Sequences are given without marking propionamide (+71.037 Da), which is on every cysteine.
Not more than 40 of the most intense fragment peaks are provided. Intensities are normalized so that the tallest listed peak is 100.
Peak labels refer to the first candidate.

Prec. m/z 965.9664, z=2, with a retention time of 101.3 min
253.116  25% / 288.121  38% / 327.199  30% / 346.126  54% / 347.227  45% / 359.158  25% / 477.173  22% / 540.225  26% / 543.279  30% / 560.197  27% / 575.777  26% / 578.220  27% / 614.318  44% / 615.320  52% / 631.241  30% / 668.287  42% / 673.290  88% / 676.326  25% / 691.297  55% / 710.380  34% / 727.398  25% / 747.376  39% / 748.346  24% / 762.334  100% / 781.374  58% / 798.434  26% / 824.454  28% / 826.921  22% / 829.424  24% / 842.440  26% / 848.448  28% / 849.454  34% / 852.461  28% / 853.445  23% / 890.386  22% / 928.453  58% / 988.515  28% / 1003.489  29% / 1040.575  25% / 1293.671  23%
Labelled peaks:
- y(2), 253.116
- y(5), 540.225
- y(6), 668.287
- y(7), 781.374
- y(8), 928.453
- b(3), 346.126
- b(4), 477.173
- b(5), 578.220
- b(6), 691.297
- b(7), 762.334
- b(8), 890.386
- b(9), 1003.489
- b(5)-H2O, 560.197
- b(6)-H2O, 673.290
- internal-SEA, 288.121
- internal-SEAA, 359.158
Peptide call: SEEMTLAQLFLQSEAAY
P(correct): 0.99
PTMs: none | Chemical formula: C85H131N19O30S | Calculated monoisotopic mass: 1929.9030 Da | Bonds covered: 11 of 16 | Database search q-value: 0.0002 | Protein: V-type proton ATPase 116 kDa subunit a 1 (ATP6V0A1, Q93050) | Taxon: Homo sapiens | Residues the ladder does not order: S1-E3, S13-A15, A16-Y17

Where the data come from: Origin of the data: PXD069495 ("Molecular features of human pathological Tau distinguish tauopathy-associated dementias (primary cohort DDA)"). Organism: Homo sapiens. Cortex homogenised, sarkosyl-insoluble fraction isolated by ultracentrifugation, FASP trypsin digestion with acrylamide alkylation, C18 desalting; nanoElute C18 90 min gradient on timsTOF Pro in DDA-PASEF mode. Conditions of this sample: material: cerebral cortex; clinical group: chronic traumatic encephalopathy; extract: sarkosyl-insoluble fraction. Proteins were subjected to digestion with trypsin. Acquisition was done on timsTOF Pro.